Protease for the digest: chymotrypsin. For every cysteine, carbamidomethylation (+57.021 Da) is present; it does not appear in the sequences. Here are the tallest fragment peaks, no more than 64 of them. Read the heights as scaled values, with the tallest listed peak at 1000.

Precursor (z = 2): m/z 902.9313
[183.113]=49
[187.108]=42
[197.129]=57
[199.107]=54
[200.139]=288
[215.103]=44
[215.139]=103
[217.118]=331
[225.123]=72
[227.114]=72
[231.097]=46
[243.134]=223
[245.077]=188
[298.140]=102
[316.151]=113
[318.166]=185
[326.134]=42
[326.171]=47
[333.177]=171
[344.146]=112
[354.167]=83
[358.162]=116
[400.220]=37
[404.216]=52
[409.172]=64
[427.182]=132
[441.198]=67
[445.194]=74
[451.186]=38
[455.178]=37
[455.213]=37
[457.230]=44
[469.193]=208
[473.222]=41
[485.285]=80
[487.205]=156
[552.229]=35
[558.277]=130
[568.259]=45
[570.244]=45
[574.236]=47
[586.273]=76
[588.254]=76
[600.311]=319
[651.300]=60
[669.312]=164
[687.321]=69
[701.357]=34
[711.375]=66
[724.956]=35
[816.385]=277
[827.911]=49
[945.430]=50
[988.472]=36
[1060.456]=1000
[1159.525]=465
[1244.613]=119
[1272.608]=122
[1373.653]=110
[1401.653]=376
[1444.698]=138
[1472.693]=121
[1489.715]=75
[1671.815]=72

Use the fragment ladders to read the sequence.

The 2+ precursor ion, m/z 902.9313, has neutral mass 1803.848 Da.

Here is the b series, read from the N-terminus and starting from a proton (1.007):
b? 485.285: +484.278 = a gap, not read here
b? 600.311: +115.026 = D
b? 701.357: +101.046 = T
b? 816.385: +115.028 = D
b? 945.430: +129.045 = E
b? 1060.456: +115.026 = D
b? 1159.525: +99.069 = V
b? 1272.608: +113.083 = L/I
b? 1401.653: +129.045 = E
b? 1472.693: +71.040 = A
b? 1671.815: +199.122 = a gap consistent with A + K
End of the b ladder to MH+ - H2O: 115.03 = D

Result: <gap 484.278>DTDEDVLEA<gap 199.122>D, incomplete where a mass is shown. L = Leu or Ile.

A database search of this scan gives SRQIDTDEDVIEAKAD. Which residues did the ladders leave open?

SRQI accounts for the 484.278 gap (calc. 484.276).
KA accounts for the 199.122 gap (calc. 199.132).
Total: 1803.849 Da calculated, 1803.848 Da from the precursor.

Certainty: 99%
Identified fragments: b9 (1060.456), b10 (1159.525), b12 (1401.653), b5 (600.311), int AK (200.139), b7 (816.385), int IE (243.134), int DE (245.077), y3 (333.177), a13 (1444.698), b11 (1272.608), b13 (1472.693), a11 (1244.613), y3-NH3 (316.151), int EDV (344.146), a12 (1373.653), int IE-CO (215.139), b4 (485.285), int IDTD (445.194), b2-NH3 (227.114), int IE-H2O (225.123), b15 (1671.815), y4 (404.216), b8 (945.430), int DV (215.103), int EDVI (457.230), int EDV-H2O (326.134), int DV-CO (187.108), b8 2+ (473.222), int EAKA (400.220), b6 (701.357)